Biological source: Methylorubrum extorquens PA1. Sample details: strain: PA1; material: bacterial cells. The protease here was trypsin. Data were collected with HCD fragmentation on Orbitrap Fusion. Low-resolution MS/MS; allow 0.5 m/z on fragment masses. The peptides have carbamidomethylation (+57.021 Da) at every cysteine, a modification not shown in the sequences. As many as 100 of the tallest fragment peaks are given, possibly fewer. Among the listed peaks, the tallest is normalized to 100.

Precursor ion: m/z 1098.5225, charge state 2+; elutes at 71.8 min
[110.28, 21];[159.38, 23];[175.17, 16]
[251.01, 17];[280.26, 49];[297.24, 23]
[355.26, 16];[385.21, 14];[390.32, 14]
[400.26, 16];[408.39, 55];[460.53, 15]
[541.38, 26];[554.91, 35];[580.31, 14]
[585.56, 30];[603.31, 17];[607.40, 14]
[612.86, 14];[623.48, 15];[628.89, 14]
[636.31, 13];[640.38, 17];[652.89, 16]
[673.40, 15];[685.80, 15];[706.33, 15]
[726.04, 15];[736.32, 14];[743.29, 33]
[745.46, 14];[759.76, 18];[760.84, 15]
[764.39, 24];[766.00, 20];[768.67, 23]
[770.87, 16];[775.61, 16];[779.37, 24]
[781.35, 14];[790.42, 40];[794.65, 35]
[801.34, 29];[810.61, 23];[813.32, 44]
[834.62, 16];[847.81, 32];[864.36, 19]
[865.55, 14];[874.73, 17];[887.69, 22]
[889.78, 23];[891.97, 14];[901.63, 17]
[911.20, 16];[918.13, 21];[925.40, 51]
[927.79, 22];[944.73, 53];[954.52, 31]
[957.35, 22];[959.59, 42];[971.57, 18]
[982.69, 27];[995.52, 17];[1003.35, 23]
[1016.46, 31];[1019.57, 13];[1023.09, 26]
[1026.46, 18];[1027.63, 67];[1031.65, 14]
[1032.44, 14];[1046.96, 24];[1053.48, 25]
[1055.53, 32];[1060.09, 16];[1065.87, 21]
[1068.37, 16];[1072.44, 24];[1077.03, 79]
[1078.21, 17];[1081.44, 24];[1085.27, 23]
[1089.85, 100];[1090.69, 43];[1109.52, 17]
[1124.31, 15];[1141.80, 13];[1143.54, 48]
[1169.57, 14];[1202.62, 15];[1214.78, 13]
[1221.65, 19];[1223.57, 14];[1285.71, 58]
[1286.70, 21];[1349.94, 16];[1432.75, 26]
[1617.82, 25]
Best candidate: AAHQGDALFAAAYDNGYWVR - 99%
Modified residues: none | Formula: C100H138N28O29 | Precursor mass error: +5.5 ppm | Intensity explained: 29% | Bond coverage: 13 of 19 | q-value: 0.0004 | Order not fixed by the main ion series: G5-D6, A7-L8, Y13-D14, N15-G16, W18-V19
Ion assignments: imm(H) = 110.28 | imm(W) = 159.38 | y1 = 175.17 | b3 = 280.26 | b4-H2O = 390.32 | b4 = 408.39 | y3 = 460.53 | b6 = 580.31 | y4 = 623.48 | b8 = 764.39 | y6 = 794.65 | b10 = 982.69 | y18^2 = 1027.63 | b11 = 1053.48 | y8 = 1072.44 | parent-H2O^2 = 1089.85 | y9 = 1143.54 | y10 = 1214.78 | y11 = 1285.71 | y11 13C = 1286.70 | y12 = 1432.75